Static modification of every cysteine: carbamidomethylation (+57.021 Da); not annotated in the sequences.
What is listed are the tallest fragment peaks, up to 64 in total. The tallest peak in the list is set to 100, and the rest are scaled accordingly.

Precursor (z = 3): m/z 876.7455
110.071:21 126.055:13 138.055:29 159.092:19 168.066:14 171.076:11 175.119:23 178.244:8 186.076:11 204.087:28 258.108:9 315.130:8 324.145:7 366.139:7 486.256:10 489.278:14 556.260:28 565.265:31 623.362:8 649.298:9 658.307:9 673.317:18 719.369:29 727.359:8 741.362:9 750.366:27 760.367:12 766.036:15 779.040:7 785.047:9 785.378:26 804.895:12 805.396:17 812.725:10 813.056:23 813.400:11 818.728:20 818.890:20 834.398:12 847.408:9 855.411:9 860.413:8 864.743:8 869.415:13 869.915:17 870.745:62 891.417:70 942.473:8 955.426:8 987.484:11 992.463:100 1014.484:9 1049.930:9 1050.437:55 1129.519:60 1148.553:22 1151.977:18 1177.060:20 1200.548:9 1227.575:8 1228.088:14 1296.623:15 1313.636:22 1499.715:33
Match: SSTGPGEQ(+0.98)LRN(+0.98)ALWHTGDTESQVR (prob. 0.90)
PTMs: deamidation on Q8 and deamidation on N11; Chemical formula: C109H170N34O42; Theoretical neutral mass: 2627.2212 Da; Precursor error: -2.5 ppm; Matched intensity: 66%; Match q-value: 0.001; Order taken from the database: P5-Q8, L9-R10, T19-E20, S21-V23
Labelled peaks: Imm-H (110.071), Imm-W (159.092), y1 (175.119), b3-H2O (258.108), b4-H2O (315.130), WH internal (324.145), y4 (489.278), b11-H2O++ (556.260), b11++ (565.265), y11-H2O++ (649.298), y11++ (658.307), y6 (719.369), b14-H2O++ (741.362), b14++ (750.366), y21+++ (785.047), y22+++ (818.728), b15++ (818.890), y7 (834.398), b16-H2O++ (860.413), b16++ (869.415), b16++ isotope (869.915), precursor-H2O+++ (870.745), y8 (891.417), y16++ (942.473), b18++ (955.426), y9 (992.463), b10 (1014.484), b11 (1129.519), y20++ (1148.553), y21++ (1177.060), b12 (1200.548), b23++ (1227.575), b23++ isotope (1228.088), b13-NH3 (1296.623), b13 (1313.636), b14 (1499.715)

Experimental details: The sample was obtained from Homo sapiens. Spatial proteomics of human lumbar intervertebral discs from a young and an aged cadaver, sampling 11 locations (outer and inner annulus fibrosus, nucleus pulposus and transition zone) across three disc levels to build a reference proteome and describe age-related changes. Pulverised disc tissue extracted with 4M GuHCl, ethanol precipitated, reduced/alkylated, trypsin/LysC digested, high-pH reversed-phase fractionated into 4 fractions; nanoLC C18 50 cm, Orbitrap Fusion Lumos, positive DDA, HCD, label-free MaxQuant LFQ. The sample: material: intervertebral disc; extract: 4M guanidine hydrochloride extract, tryptic peptides; fraction: high pH reversed-phase fraction 2. Proteins were digested with trypsin. These are HCD spectra acquired on Orbitrap Fusion Lumos.